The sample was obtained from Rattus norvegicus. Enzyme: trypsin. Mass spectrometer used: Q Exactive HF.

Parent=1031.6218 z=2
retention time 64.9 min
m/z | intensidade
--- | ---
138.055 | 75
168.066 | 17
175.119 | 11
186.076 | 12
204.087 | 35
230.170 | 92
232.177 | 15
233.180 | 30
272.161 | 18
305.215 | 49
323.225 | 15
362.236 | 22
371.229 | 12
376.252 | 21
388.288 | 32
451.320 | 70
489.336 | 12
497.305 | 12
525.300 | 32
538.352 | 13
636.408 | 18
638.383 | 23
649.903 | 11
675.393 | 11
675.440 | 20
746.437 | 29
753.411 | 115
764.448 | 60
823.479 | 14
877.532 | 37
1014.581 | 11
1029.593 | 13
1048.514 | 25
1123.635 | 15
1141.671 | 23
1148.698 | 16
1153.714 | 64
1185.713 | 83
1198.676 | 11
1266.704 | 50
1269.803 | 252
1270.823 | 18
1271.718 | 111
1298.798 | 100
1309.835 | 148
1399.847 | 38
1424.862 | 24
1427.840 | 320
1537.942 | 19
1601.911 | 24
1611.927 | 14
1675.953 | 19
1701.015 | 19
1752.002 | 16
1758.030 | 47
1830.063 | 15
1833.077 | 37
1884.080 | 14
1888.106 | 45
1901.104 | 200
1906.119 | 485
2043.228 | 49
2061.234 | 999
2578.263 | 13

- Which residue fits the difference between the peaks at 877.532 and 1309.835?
  That is a gap of 432.303, so it matches lysine (K) with a TMTpro tag (residue mass 432.302).

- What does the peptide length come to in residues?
  10 residues long.

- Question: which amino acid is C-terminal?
  Lysine, symbol K.

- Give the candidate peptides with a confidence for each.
  [TMTpro]-GYLDK[TMTpro]LEPSK[TMTpro]
Conf.: 0.99

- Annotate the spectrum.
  {"451.320": "y1", "538.352": "y2", "764.448": "y4", "877.532": "y5", "1309.835": "y6", "1424.862": "y7", "1537.942": "y8", "1701.015": "y9", "362.236": "b1", "525.300": "b2", "638.383": "b3", "753.411": "b4", "1185.713": "b5", "1298.798": "b6", "649.903": "b6²⁺", "1427.840": "b7", "1611.927": "b9", "746.437": "y4-H2O", "497.305": "a2", "1399.847": "a7", "675.440": "int(K[TMTpro]LE)", "305.215": "intact tag"}

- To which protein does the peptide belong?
  ATP synthase F(1) complex subunit alpha, mitochondrial (Atp5f1a, P15999), residues 494 to 503 (other genes whose proteins hold it: 1).

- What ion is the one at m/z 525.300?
  Ion: b2. m/z: 525.300. Corresponds to the first 2 residues (GY), charge 1+.